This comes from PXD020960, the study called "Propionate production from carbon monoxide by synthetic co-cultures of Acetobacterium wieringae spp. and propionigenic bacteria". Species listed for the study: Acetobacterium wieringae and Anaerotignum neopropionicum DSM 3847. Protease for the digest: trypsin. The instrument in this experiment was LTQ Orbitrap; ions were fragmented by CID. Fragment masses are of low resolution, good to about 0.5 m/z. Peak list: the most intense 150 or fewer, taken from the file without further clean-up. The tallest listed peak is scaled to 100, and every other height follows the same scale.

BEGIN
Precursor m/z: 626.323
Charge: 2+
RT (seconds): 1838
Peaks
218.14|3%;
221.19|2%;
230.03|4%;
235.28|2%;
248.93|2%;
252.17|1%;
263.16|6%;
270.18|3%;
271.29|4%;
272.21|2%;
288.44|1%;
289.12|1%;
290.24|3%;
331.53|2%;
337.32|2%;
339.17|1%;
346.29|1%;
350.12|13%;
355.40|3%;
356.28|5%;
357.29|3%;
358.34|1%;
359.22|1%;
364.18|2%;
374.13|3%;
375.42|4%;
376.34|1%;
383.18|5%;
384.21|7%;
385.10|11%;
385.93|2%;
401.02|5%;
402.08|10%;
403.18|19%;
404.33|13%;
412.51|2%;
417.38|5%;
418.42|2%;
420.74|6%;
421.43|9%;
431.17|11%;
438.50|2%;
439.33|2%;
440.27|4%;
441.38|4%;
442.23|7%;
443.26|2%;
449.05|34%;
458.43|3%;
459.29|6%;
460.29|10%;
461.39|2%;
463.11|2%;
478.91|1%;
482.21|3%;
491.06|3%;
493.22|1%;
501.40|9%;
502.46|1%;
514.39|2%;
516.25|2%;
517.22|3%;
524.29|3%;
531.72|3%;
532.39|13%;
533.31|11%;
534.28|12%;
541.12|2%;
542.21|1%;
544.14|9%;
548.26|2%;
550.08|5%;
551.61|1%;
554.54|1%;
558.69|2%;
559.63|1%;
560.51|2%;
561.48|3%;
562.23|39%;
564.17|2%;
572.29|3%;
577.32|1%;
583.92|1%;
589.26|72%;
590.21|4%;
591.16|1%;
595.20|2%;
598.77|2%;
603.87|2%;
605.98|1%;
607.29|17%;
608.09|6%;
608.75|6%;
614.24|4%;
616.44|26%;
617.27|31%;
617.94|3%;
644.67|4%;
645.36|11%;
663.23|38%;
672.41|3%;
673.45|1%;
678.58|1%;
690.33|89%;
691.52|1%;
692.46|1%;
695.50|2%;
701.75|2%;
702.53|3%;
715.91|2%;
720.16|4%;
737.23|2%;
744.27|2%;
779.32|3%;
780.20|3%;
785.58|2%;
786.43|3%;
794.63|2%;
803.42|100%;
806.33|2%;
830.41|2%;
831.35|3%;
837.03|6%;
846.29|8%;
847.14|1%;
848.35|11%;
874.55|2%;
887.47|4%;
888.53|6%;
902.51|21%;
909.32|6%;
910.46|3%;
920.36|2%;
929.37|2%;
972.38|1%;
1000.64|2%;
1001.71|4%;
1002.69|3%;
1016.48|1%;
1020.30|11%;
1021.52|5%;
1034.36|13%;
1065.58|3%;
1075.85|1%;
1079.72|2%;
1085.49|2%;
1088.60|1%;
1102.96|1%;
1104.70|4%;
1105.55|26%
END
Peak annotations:
| m/z | ion |
|---|---|
| 218.14 | y(2) |
| 532.39 | y(4) |
| 589.26 | y(5) |
| 690.33 | y(6) |
| 803.42 | y(7) |
| 402.08 | y(7)²⁺ |
| 902.51 | y(8) |
| 1065.58 | y(9) |
| 350.12 | b(3) |
| 449.05 | b(4) |
| 562.23 | b(5) |
| 663.23 | b(6) |
| 848.35 | b(8) |
| 1034.36 | b(9) |
| 1105.55 | b(10) |
| 572.29 | y(5)-NH3 |
| 672.41 | y(6)-H2O |
| 786.43 | y(7)-NH3 |
| 431.17 | b(4)-H2O |
| 645.36 | b(6)-H2O |
| 830.41 | b(8)-H2O |
| 831.35 | b(8)-NH3 |
| 534.28 | a(5) |
| 617.27 | prec-H2O²⁺ |
| 590.21 | y(5) isotope |
| 673.45 | y(6)-H2O isotope |
| 691.52 | y(6) isotope |
Peptide call: ADYVITGQWAK 99%
Monoisotopic mass: 1250.6295 Da; Bonds covered: 9 of 10; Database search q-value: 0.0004; From protein: Phosphoserine aminotransferase (serC, A0A136WHW9); Location: 95-105; Organism: Anaerotignum neopropionicum; Precursor neutral mass: 1250.631 Da; Stretches of unproven order: A1-D2